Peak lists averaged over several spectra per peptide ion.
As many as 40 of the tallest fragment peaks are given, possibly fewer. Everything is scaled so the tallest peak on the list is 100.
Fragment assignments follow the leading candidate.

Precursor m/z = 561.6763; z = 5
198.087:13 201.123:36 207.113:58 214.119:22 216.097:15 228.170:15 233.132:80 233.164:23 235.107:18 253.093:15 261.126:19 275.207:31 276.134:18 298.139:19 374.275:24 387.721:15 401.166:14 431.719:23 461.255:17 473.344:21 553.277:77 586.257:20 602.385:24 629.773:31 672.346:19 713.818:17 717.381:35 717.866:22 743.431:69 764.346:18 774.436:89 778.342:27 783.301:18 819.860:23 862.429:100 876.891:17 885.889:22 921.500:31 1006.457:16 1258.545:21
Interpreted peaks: 275.21 = y2, 374.28 = y3, 473.34 = y4, 602.39 = y5, 774.44 = y7, 387.72 = y7++, 921.50 = y8, 461.26 = y8++, 201.12 = b2, 876.89 = b15-NH3++, 298.14 = int. PAE, 401.17 = int. GDEV
Ranking:
1. ISFQIHTYEHDPAETNFGDEVVKK (0.90)
Modified residues: none
Molecular formula: C126H186N32O41
Protein's organism: Escherichia coli

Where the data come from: The sample was prepared from Escherichia coli. Fragmentation used: HCD.